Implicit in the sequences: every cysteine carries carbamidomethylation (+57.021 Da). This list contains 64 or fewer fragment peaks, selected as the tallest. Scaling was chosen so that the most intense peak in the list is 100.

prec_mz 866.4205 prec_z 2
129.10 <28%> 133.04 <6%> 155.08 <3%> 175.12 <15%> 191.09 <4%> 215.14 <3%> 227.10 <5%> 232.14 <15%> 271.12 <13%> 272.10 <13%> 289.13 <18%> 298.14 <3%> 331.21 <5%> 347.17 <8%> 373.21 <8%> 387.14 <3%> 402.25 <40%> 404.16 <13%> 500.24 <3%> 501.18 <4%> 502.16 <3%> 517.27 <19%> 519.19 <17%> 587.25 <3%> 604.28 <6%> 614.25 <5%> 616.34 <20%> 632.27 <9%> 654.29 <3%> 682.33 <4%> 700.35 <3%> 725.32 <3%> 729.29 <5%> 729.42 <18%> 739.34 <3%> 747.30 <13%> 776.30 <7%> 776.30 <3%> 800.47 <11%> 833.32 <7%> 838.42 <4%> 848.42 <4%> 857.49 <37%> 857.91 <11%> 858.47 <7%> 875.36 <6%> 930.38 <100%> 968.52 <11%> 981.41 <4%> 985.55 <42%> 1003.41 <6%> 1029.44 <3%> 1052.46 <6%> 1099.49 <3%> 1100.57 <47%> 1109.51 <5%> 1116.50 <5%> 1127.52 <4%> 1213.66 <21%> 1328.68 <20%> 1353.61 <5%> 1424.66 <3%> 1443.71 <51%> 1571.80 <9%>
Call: CKDDLDQGAIVDAVGR (prob. 0.99)
Mods: only the fixed ones | Elemental formula: C70H118N22O27S | Monoisotopic mass: 1730.8257 Da | Error: +0.4 ppm | Matched intensity: 67% | Cleavages seen: 15 of 15 | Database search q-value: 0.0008 | From protein: Thermophilic serine proteinase (SRIMR7_31970, A0ABY3Z8Z8) | Species: Streptomyces rimosus | Neutral mass: 1730.826 Da | Peptide ends: one end was not made by the enzyme | Stretches of unproven order: none
Identified fragments:
a1 133.04
y1 175.12
y2 232.14
b2-H2O 271.12
b2-NH3 272.10
b2 289.13
y3 331.21
y4 402.25
b3 404.16
b4-H2O 501.18
b4-NH3 502.16
y5 517.27
b4 519.19
a5 604.28
y6 616.34
b5 632.27
b6-H2O 729.29
y7 729.42
b6 747.30
y8 800.47
y9 857.49
parent-NH3(2+) 857.91
b7 875.36
y10-NH3 968.52
y10 985.55
b9 1003.41
y11 1100.57
b10 1116.50
y12 1213.66
y13 1328.68
y14 1443.71
y15 1571.80

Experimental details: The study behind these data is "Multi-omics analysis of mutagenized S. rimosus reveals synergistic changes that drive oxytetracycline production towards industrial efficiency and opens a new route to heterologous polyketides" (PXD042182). Source organism: Streptomyces rimosus subsp. rimosus. Conditions of this sample: material: cells. The protein sample was treated with trypsin for digestion. The mass spectrometer was Q Exactive HF. Fragment m/z values are singly charged equivalents where a charge could be assigned, and as recorded otherwise.